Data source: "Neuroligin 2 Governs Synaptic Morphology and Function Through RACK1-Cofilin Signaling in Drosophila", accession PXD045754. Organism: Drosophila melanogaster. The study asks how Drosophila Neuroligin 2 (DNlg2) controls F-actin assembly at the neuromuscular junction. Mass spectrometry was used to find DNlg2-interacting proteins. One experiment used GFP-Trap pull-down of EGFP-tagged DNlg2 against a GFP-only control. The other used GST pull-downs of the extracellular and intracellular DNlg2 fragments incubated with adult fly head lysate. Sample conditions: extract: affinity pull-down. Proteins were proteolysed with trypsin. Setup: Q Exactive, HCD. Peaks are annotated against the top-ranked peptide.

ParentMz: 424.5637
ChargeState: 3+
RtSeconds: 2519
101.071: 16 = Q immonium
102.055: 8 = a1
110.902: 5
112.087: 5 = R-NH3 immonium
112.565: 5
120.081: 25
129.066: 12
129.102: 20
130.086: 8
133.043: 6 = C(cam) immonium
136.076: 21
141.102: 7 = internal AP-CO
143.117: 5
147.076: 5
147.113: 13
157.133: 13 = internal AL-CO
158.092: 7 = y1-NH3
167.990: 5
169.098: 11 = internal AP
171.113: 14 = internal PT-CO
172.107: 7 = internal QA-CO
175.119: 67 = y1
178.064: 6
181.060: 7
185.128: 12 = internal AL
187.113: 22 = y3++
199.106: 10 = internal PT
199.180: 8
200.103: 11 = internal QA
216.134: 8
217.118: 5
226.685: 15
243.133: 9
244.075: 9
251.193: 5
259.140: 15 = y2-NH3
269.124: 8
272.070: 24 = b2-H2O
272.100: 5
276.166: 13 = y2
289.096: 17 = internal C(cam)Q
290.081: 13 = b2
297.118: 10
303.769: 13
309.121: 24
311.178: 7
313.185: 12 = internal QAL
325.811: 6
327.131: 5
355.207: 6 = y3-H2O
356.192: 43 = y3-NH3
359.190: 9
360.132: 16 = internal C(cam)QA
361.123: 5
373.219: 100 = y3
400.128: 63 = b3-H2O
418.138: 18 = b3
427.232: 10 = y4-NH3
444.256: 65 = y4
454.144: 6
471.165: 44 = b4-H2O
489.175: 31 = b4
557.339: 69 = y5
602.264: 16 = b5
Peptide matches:
1) EC(cam)QALILAPTR (prob. 99%)
PTMs: carbamidomethylation on C2 | Error: -0.9 ppm | Bond coverage: 9 of 10 | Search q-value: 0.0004 | Observed mass: 1270.669 Da